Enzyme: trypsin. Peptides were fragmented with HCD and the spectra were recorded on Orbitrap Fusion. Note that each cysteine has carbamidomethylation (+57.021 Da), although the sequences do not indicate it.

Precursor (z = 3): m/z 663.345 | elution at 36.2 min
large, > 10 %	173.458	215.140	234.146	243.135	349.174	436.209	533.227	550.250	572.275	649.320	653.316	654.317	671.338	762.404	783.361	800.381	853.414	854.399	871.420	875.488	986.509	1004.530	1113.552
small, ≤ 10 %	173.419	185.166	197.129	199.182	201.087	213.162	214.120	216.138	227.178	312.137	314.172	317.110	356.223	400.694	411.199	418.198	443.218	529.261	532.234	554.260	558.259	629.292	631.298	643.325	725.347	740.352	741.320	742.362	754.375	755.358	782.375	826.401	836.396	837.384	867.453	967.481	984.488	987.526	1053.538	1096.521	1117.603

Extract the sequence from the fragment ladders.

Precursor m/z 663.345 at 3+ works out to 1987.013 Da neutral mass.

Take water plus a proton (19.018) as the start and read the y series from the C-terminus:
y2 234.146: +215.128 = a mass that would fit K + S
y3 349.174: +115.028 = D
y4 436.209: +87.035 = S
y5 550.250: +114.041 = N
y6 649.320: +99.070 = V
y7 762.404: +113.084 = L/I
y8 875.488: +113.084 = L/I
y9 1004.530: +129.042 = E
From the last y ion up to MH+: 983.49 = a gap of unknown composition

b ladder as read from the N-terminus, with a proton (1.007) as the base:
b2 243.135: +242.128 = a mass that would fit E + L/I, or K + N
b? 572.275: +329.140 = a gap of unknown composition
b? 671.338: +99.063 = V
b? 800.381: +129.043 = E
b? 871.420: +71.039 = A
b? 1113.552: +242.132 = a mass that would fit E + L/I, or K + N

Across the two ladders, b 871.420 to the complement of y 1004.530: 113.08 = L/I

These singly charged ions give only part of the sequence: {242.128}{329.140}VEALELLVNSD{215.128}. Read L as L or I.

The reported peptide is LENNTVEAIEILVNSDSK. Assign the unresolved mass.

242.128 = LE (calculated 242.127)
329.140 = NNT (calculated 329.134)
215.128 = SK (calculated 215.127)
The whole peptide comes to 1987.011 Da, against 1987.013 measured.

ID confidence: 99%
Identified fragments: 649.320 [y6] | 762.404 [y7] | 550.250 [y5] | 875.488 [y8] | 1004.530 [y9] | 436.209 [y4] | 234.146 [y2] | 243.135 [b2] | 871.420 [b8] | 854.399 [b8-NH3] | 215.140 [a2] | 800.381 [b7] | 671.338 [b6] | 533.227 [y5-NH3] | 783.361 [b7-NH3] | 853.414 [b8-H2O] | 1113.552 [b10] | 349.174 [y3] | 654.317 [b6-NH3] | 572.275 [b5] | 967.481 [b9-NH3] | 185.166 [internal-LV-CO] | 356.223 [internal-IEI] | 554.260 [b5-H2O] | 443.218 [internal-EAIE] | 216.138 [y2-H2O] | 1096.521 [b10-NH3] | 532.234 [y5-H2O] | 782.375 [b7-H2O] | 314.172 [internal-EAI] | 199.182 [internal-IL-CO] | 317.110 [internal-NSD] | 227.178 [internal-IL] | 201.087 [internal-EA] | 418.198 [y4-H2O] | 214.120 [internal-VN] | 213.162 [internal-LV]